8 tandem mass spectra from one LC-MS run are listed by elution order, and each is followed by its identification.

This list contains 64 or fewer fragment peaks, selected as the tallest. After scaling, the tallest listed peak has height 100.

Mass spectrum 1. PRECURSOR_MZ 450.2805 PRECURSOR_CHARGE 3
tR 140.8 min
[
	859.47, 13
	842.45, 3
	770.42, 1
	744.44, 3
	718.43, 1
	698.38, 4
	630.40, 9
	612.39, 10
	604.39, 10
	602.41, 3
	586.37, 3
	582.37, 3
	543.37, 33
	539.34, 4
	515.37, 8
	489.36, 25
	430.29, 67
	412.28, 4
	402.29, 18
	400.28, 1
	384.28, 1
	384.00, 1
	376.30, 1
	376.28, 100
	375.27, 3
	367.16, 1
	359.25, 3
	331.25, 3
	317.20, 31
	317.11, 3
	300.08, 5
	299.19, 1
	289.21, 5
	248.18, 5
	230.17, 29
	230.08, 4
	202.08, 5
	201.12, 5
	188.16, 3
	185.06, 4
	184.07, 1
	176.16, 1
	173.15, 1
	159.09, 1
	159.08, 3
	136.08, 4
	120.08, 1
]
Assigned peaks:
- 376.28: y1+ +K(tmt)
- 489.36: y2+ +L
- 604.39: y3+ +D
- 718.43: y4+ +N
- 317.20: b1+ +(tmt)-S
- 430.29: b2+ +L
- 543.37: b3+ +L
- 630.40: b4+ +S
- 744.44: b5+ +N
- 859.47: b6+ +D
- 359.25: y1-NH3+
- 586.37: y3-H2O+
- 412.28: b2-H2O+
- 612.39: b4-H2O+
- 842.45: b6-NH3+
- 289.21: a1+
- 402.29: a2+
- 515.37: a3+
- 602.41: a4+
- 184.07: internal-SN-H2O
- 201.12: internal-LS
- 202.08: internal-SN
- 230.08: internal-ND
- 317.11: internal-SND
- 230.17: tag ion
Top candidate: (tmt)-SLLSNDLK(tmt) as its M+1 isotope
Confidence in the match: 0.99
Modifications: a TMT 6/10/11-plex tag on the N-terminus and a TMT 6/10/11-plex tag on K8; Intensity explained: 88%; Order taken from the database: none

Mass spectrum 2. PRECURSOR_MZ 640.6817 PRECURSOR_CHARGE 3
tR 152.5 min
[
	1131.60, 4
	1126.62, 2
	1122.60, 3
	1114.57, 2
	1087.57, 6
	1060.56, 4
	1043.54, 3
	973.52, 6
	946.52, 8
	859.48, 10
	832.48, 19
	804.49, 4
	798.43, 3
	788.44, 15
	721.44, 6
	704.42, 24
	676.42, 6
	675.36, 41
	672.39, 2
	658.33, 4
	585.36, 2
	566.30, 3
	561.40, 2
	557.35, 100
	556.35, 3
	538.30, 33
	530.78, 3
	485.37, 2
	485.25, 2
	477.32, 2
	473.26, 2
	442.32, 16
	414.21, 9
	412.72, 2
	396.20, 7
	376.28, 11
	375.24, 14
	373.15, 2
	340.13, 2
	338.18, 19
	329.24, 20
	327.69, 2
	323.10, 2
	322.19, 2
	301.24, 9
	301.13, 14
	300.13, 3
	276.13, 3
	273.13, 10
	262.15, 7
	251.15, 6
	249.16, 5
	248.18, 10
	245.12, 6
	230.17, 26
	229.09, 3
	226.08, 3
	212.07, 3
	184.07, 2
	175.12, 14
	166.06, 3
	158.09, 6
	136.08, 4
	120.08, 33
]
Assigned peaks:
- 175.12: y1+ +R
- 262.15: y2+ +S
- 375.24: y3+ +I
- 538.30: y4+ +Y
- 675.36: y5+ +H
- 338.18: y5++
- 788.44: y6+ +I
- 859.48: y7+ +A
- 973.52: y8+ +N
- 1087.57: y9+ +N
- 329.24: b1+ +(tmt)-V
- 442.32: b2+ +L
- 557.35: b3+ +D
- 704.42: b4+ +F
- 832.48: b5+ +Q
- 946.52: b6+ +N
- 1060.56: b7+ +N
- 1131.60: b8+ +A
- 158.09: y1-NH3+
- 245.12: y2-NH3+
- 658.33: y5-NH3+
- 1043.54: b7-NH3+
- 1114.57: b8-NH3+
- 301.24: a1+
- 676.42: a4+
- 804.49: a5+
- 229.09: internal-NN
- 251.15: internal-IH
- 273.13: internal-HY-CO
- 276.13: internal-FQ
- 300.13: internal-NNA
- 301.13: internal-HY
- 322.19: internal-AIH
- 414.21: internal-IHY
- 485.25: internal-AIHY
- 120.08: imm(F)
- 136.08: imm(Y)
- 230.17: tag ion
Top candidate: (tmt)-VLDFQNNAIHYISR as its M+1 isotope
Confidence in the match: 0.99
Modifications: a TMT 6/10/11-plex tag on the N-terminus; Intensity explained: 85%; Order taken from the database: none

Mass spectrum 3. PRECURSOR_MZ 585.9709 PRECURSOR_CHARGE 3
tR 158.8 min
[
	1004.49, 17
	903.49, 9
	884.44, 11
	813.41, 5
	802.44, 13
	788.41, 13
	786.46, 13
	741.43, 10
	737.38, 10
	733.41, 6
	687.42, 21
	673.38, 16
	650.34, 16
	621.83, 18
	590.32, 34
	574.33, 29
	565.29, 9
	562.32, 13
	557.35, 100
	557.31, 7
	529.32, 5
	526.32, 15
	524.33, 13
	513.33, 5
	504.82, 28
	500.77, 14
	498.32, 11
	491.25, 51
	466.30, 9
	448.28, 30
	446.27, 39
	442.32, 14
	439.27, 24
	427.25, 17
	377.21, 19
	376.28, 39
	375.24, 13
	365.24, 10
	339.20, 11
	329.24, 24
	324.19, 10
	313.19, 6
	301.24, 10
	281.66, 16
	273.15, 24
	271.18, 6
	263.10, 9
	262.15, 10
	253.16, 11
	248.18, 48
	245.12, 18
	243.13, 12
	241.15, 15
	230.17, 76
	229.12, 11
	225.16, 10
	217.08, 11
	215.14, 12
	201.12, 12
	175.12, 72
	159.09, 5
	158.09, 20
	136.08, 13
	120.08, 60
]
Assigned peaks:
- 175.12: y1+ +R
- 262.15: y2+ +S
- 375.24: y3+ +L
- 446.27: y4+ +A
- 574.33: y5+ +Q
- 687.42: y6+ +L
- 802.44: y7+ +D
- 903.49: y8+ +T
- 377.21: b1+ +(tmt)-M(ox)
- 491.25: b2+ +N
- 590.32: b3+ +V
- 737.38: b4+ +F
- 158.09: y1-NH3+
- 245.12: y2-NH3+
- 557.31: y5-NH3+
- 427.25: b2-CH4SO+
- 526.32: b3-CH4SO+
- 788.41: b5-CH4SO+
- 1004.49: b7-CH4SO+
- 562.32: a3+
- 313.19: internal-LQA
- 120.08: imm(F)
- 230.17: tag ion
Top candidate: (tmt)-M(ox)NVFDTDLQALSR as its M+1 isotope
Confidence in the match: 0.99
Modifications: a TMT 6/10/11-plex tag on the N-terminus and oxidation on M1; Intensity explained: 46%; Order taken from the database: none

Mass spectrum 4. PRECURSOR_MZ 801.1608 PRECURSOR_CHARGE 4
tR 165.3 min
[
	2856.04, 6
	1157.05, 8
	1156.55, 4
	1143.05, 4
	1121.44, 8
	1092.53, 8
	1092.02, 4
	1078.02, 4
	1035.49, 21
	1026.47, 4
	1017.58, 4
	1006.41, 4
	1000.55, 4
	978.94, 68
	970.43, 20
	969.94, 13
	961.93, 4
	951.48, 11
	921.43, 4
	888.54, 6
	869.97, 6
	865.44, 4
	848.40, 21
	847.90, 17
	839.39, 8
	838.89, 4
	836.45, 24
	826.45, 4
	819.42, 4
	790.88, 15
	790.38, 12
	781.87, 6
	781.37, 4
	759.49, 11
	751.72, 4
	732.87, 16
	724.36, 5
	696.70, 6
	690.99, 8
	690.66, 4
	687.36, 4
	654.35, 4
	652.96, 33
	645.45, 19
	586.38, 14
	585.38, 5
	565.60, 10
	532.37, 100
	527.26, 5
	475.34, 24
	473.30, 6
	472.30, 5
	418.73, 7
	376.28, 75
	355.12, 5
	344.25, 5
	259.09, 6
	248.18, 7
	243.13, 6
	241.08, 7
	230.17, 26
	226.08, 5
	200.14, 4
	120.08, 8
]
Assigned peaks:
- 376.28: y1+ +K(tmt)
- 475.34: y2+ +V
- 532.37: y3+ +G
- 645.45: y4+ +L
- 759.49: y5+ +N
- 888.54: y6+ +E
- 1017.58: y7+ +E
- 836.45: b5+
- 418.73: b5++
- 951.48: b6+ +D
- 732.87: b10++
- 790.38: b11++ +D
- 527.26: b11+++
- 847.90: b12++ +D
- 565.60: b12+++
- 921.43: b13++ +F
- 978.94: b14++ +D
- 652.96: b14+++
- 1035.49: b15++ +L
- 690.66: b15+++
- 1092.02: b16++ +I
- 1156.55: b17++ +E
- 1000.55: y7-NH3+
- 819.42: b5-NH3+
- 724.36: b10-NH3++
- 781.37: b11-H2O++
- 781.87: b11-NH3++
- 838.89: b12-H2O++
- 839.39: b12-NH3++
- 969.94: b14-H2O++
- 970.43: b14-NH3++
- 1026.47: b15-H2O++
- 241.08: internal-EE-H2O
- 243.13: internal-LE
- 259.09: internal-EE
- 120.08: imm(F)
- 230.17: tag ion
- 690.99: b15+++ 13C
- 790.88: b11++ 13C
- 848.40: b12++ 13C
- 1092.53: b16++ 13C
- 1157.05: b17++ 13C
Top candidate: (tmt)-RTSFDDRLEDDDFDLIEENLGVK(tmt) as its M+2 isotope
Confidence in the match: 0.99
Modifications: a TMT 6/10/11-plex tag on the N-terminus and a TMT 6/10/11-plex tag on K23; Intensity explained: 85%; Order taken from the database: R1-D5, R7-D10

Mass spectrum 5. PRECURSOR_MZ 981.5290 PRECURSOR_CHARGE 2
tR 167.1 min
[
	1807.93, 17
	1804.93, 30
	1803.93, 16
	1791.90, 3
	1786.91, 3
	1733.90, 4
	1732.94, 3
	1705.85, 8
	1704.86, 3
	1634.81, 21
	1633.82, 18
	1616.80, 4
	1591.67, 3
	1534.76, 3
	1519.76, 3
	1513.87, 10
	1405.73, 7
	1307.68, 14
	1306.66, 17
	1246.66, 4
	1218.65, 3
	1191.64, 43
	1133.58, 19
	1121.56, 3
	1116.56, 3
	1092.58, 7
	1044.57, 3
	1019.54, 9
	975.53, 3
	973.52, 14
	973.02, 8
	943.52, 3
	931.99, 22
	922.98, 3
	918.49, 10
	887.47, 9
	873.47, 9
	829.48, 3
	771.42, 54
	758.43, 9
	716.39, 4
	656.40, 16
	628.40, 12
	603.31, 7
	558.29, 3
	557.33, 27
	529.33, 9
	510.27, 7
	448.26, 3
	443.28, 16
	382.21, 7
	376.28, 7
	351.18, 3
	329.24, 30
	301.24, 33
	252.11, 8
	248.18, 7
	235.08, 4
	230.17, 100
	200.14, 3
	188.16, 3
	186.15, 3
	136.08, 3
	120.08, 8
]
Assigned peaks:
- 603.31: y5+
- 716.39: y6+ +I
- 829.48: y7+ +I
- 943.52: y8+ +N
- 1044.57: y9+ +T
- 1191.64: y10+ +F
- 1306.66: y11+ +D
- 1405.73: y12+ +V
- 1519.76: y13+ +N
- 1633.82: y14+ +N
- 329.24: b1+ +(tmt)-V
- 443.28: b2+ +N
- 557.33: b3+ +N
- 656.40: b4+ +V
- 771.42: b5+ +D
- 918.49: b6+ +F
- 1019.54: b7+ +T
- 1133.58: b8+ +N
- 1246.66: b9+ +I
- 758.43: b11++ +IR
- 887.47: b13++ +EE
- 922.98: b14++ +A
- 1616.80: y14-NH3+
- 1116.56: b8-NH3+
- 301.24: a1+
- 529.33: a3+
- 628.40: a4+
- 973.02: precursor-NH3++
- 120.08: imm(F)
- 230.17: tag ion
- 973.52: precursor-NH3++ 13C
- 1634.81: y14+ 13C
Top candidate: (tmt)-VNNVDFTNIIREEAV
Confidence in the match: 0.99
Modifications: a TMT 6/10/11-plex tag on the N-terminus; Intensity explained: 70%; Order taken from the database: none

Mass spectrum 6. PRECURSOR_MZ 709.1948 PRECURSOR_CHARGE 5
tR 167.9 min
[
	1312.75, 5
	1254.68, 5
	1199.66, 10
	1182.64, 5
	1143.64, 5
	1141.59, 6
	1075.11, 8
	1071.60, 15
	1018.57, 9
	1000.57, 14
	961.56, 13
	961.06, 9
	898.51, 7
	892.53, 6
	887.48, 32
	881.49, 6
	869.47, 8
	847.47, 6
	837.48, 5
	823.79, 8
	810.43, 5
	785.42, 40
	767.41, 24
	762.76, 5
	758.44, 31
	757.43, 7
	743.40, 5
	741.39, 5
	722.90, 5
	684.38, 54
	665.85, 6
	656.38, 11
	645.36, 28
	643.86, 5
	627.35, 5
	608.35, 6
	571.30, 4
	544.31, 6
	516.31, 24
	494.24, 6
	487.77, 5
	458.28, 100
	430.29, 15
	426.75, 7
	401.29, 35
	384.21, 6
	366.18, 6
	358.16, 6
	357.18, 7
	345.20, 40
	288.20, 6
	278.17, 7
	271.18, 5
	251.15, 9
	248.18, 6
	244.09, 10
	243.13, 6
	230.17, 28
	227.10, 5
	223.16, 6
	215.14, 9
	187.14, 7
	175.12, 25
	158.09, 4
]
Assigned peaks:
- 175.12: y1+ +R
- 288.20: y2+ +L
- 401.29: y3+ +L
- 516.31: y4+ +D
- 645.36: y5+ +E
- 758.44: y6+ +L
- 887.48: y7+ +E
- 1000.57: y8+ +I
- 1071.60: y9+ +A
- 1199.66: y10+ +Q
- 1312.75: y11+ +I
- 892.53: y13++ +NK(tmt)
- 961.06: y14++ +H
- 1018.57: y15++ +D
- 1075.11: y16++ +L
- 1143.64: y17++ +H
- 762.76: y17+++
- 881.49: y20+++ +NEL
- 345.20: b1+ +(tmt)-D
- 458.28: b2+ +L
- 684.38: b4+ +PE
- 785.42: b5+ +T
- 898.51: b6+ +L
- 1141.59: b8+ +NE
- 1254.68: b9+ +L
- 810.43: b12++ +HLD
- 743.40: b15+++ +HNK(tmt)
- 823.79: b17+++ +IQ
- 847.47: b18+++ +A
- 158.09: y1-NH3+
- 271.18: y2-NH3+
- 627.35: y5-H2O+
- 869.47: y7-H2O+
- 1182.64: y10-NH3+
- 767.41: b5-H2O+
- 430.29: a2+
- 656.38: a4+
- 757.43: a5+
- 187.14: internal-TL-CO
- 215.14: internal-TL
- 223.16: internal-LH-CO
- 227.10: internal-PE
- 243.13: internal-EL
- 244.09: internal-NE
- 251.15: internal-LH
- 357.18: internal-LNE
- 358.16: internal-LED
- 366.18: internal-HLD
- 494.24: internal-NELH
- 230.17: tag ion
- 961.56: y14++ 13C
Top candidate: (tmt)-DLPETLNELHLDHNK(tmt)IQAIELEDLLR as its M+2 isotope
Confidence in the match: 0.99
Modifications: a TMT 6/10/11-plex tag on the N-terminus and a TMT 6/10/11-plex tag on K15; Intensity explained: 91%; Order taken from the database: P3-E4, N7-E8, N14-K15

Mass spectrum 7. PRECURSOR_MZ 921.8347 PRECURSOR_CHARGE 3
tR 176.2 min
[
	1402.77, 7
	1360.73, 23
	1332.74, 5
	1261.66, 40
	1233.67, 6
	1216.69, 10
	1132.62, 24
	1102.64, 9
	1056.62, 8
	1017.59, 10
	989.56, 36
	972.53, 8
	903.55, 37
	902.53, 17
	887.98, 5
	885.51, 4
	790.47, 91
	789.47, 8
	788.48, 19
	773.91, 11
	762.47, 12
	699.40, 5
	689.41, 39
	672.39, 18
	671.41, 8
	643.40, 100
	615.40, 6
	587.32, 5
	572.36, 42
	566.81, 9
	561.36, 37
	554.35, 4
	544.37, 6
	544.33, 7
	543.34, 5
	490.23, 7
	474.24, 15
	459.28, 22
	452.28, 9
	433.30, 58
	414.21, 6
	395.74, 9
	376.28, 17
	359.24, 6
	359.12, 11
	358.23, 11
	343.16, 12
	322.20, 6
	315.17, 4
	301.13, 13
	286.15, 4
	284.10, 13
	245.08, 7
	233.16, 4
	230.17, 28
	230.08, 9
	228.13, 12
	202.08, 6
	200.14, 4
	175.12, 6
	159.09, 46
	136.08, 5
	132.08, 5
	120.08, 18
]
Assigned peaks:
- 376.28: y1+ +K(tmt)
- 433.30: y2+ +G
- 561.36: y3+ +Q
- 689.41: y4+ +Q
- 788.48: y5+ +V
- 902.53: y6+ +N
- 989.56: y7+ +S
- 1102.64: y8+ +L
- 1216.69: y9+ +N
- 1402.77: y10+ +W
- 358.23: b2+ +(tmt)-GA
- 459.28: b3+ +T
- 572.36: b4+ +L
- 643.40: b5+ +A
- 790.47: b6+ +F
- 903.55: b7+ +L
- 1017.59: b8+ +N
- 1132.62: b9+ +D
- 1261.66: b10+ +E
- 1360.73: b11+ +V
- 543.34: y3-H2O+
- 544.33: y3-NH3+
- 671.41: y4-H2O+
- 672.39: y4-NH3+
- 885.51: y6-NH3+
- 972.53: y7-NH3+
- 554.35: b4-H2O+
- 544.37: a4+
- 615.40: a5+
- 762.47: a6+
- 1233.67: a10+
- 1332.74: a11+
- 200.14: internal-LN-CO
- 202.08: internal-SN
- 228.13: internal-LN
- 230.08: internal-ND
- 245.08: internal-DE
- 286.15: internal-VW
- 301.13: internal-WN
- 315.17: internal-NLS
- 343.16: internal-LND
- 359.12: internal-NDE
- 414.21: internal-WNL
- 490.23: internal-FLND
- 120.08: imm(F)
- 159.09: imm(W)
- 230.17: tag ion
Top candidate: (tmt)-GATLAFLNDEVWNLSNVQQGK(tmt) as its M+1 isotope
Confidence in the match: 0.99
Modifications: a TMT 6/10/11-plex tag on the N-terminus and a TMT 6/10/11-plex tag on K21; Intensity explained: 88%; Order taken from the database: G1-A2

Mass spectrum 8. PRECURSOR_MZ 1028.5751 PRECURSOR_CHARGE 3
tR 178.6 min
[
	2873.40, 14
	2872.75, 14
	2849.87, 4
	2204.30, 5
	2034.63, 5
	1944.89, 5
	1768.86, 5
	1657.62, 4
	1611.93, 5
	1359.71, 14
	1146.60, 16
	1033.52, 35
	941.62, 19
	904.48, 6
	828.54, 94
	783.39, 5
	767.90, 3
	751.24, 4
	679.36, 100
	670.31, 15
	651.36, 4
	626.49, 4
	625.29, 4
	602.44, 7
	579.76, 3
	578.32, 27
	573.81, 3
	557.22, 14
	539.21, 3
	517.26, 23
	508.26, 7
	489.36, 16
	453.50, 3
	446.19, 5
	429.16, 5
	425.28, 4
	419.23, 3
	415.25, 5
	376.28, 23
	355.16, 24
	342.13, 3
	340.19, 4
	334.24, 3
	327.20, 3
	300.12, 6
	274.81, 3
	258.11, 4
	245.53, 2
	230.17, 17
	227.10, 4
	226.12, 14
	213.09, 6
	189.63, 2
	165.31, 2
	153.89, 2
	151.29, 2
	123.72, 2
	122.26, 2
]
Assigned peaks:
- 376.28: y1+ +K(tmt)
- 489.36: y2+ +L
- 602.44: y3+ +L
- 828.54: y5+ +PE
- 941.62: y6+ +L
- 415.25: b2+ +(tmt)-NA
- 578.32: b3+ +Y
- 679.36: b4+ +T
- 904.48: b6+ +PQ
- 1033.52: b7+ +E
- 1146.60: b8+ +I
- 1359.71: b11+ +VGG
- 651.36: a4+
- 213.09: internal-PD
- 226.12: internal-PQ
- 227.10: internal-PE
- 258.11: internal-QE
- 300.12: internal-PDS
- 327.20: internal-IVGG
- 340.19: internal-LPE
- 355.16: internal-PQE
- 429.16: internal-PDSE
- 557.22: internal-PDSEQ
- 670.31: internal-PDSEQL
- 230.17: tag ion
Top candidate: (tmt)-NAYTPQEIVGGIPDSEQLLPELLK(tmt) as its M+1 isotope
Confidence in the match: 0.98
Modifications: a TMT 6/10/11-plex tag on the N-terminus and a TMT 6/10/11-plex tag on K24; Intensity explained: 75%; Order taken from the database: N1-A2, P5-Q6, V9-G11, I12-L18, P20-E21

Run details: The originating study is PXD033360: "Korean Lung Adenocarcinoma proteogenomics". Biological source: Homo sapiens. Recorded for this sample: material: lung tissue; clinical group: never-smoker lung adenocarcinoma without EGFR or ALK alteration; extract: tryptic peptides, high-pH reversed-phase fraction, global proteome; fraction: 14. Proteins were digested with trypsin. Acquisition details: instrument Q Exactive, fragmentation HCD.